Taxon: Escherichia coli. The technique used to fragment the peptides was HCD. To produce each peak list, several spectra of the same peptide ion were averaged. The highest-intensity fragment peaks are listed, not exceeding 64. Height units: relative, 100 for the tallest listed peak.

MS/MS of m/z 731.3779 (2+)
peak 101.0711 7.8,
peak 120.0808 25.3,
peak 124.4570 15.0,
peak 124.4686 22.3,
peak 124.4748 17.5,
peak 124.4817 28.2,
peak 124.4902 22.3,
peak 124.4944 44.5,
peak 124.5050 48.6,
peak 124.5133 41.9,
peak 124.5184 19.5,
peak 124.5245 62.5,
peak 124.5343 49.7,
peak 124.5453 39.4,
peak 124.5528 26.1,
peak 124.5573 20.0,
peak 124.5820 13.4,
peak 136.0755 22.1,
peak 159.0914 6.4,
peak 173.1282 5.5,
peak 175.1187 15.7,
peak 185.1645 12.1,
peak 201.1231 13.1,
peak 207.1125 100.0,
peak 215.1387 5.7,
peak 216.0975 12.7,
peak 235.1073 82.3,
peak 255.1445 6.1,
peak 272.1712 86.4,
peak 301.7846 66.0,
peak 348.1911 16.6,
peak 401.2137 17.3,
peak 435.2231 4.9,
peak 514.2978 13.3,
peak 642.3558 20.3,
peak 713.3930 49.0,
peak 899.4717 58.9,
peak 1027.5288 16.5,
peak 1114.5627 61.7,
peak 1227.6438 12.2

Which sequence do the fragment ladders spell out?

Precursor at m/z 731.3779 and 2+, hence neutral mass 1460.741 Da.

Take water plus a proton (19.018) as the start and read the y series from the C-terminus:
y1 175.1187: +156.1009 = R
y2 272.1712: +97.0525 = P
y3 401.2137: +129.0425 = E
y4 514.2978: +113.0841 = L/I
y5 642.3558: +128.0580 = Q
y6 713.3930: +71.0372 = A
y7 899.4717: +186.0787 = W
y8 1027.5288: +128.0571 = Q
y9 1114.5627: +87.0339 = S
y10 1227.6438: +113.0811 = L/I
Last y -> MH+ (whole peptide): 234.10 = a gap (could be A + Y, or F + S, or H + P, in either order)

b series, N-terminal end first, starting from the mass of a proton (1.007):
b2 235.1073: +234.1000 = a gap (could be A + Y, or F + S, or H + P, in either order)
b3 348.1911: +113.0838 = L/I
b4 435.2231: +87.0320 = S

These steps get as far as [234.1000]LSQWAQLEPR, leaving the gaps open. Each L may be isoleucine.

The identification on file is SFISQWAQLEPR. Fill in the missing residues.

SF accounts for the 234.1000 gap (calc. 234.100).
Whole peptide: calculated 1460.741 Da, measured 1460.741.

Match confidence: 99%
Peak assignments:
- 101.0711: imm(Q)
- 120.0808: imm(F)
- 159.0914: imm(W)
- 173.1282: internal IS-CO
- 175.1187: y1
- 201.1231: internal IS
- 207.1125: a2
- 216.0975: internal SQ
- 235.1073: b2
- 255.1445: y2-NH3
- 272.1712: y2
- 348.1911: b3
- 401.2137: y3
- 435.2231: b4
- 514.2978: y4
- 642.3558: y5
- 713.3930: y6
- 899.4717: y7
- 1027.5288: y8
- 1114.5627: y9
- 1227.6438: y10